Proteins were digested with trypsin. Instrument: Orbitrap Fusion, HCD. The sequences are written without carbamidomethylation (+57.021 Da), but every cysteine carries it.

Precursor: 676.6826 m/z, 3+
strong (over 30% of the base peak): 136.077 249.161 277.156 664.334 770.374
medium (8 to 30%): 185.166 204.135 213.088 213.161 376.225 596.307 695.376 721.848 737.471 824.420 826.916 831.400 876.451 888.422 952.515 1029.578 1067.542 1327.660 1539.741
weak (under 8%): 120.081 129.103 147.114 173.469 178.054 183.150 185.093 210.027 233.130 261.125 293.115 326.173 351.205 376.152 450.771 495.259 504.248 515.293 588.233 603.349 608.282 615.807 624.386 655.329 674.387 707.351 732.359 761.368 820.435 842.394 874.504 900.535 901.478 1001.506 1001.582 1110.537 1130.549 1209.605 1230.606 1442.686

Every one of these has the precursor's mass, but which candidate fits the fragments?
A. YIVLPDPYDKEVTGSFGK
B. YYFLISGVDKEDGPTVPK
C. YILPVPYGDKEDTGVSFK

Answer: A
b and y ions with a match: 21 for A, 1 for B and 6 for C.

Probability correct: 0.99
Identified fragments: 147.114 -> y1, 204.135 -> y2, 351.205 -> y3, 495.259 -> y5, 596.307 -> y6, 695.376 -> y7, 824.420 -> y8, 952.515 -> y9, 1067.542 -> y10, 1230.606 -> y11, 615.807 -> y11^2, 1327.660 -> y12, 664.334 -> y12^2, 1442.686 -> y13, 721.848 -> y13^2, 1539.741 -> y14, 770.374 -> y14^2, 826.916 -> y15^2, 876.451 -> y16^2, 277.156 -> b2, 376.225 -> b3, 129.103 -> y1-H2O, 655.329 -> y12-H2O^2, 761.368 -> y14-H2O^2, 249.161 -> a2, 185.093 -> internal PD-CO, 185.166 -> internal IV-CO, 213.088 -> internal PD, 213.161 -> internal IV, 233.130 -> internal PY-CO, 261.125 -> internal PY, 326.173 -> internal LPD, 376.152 -> internal DPY, 504.248 -> internal PYDK, 588.233 -> internal PDPYD, 732.359 -> internal PYDKEV, 120.081 -> Imm-F, 136.077 -> Imm-Y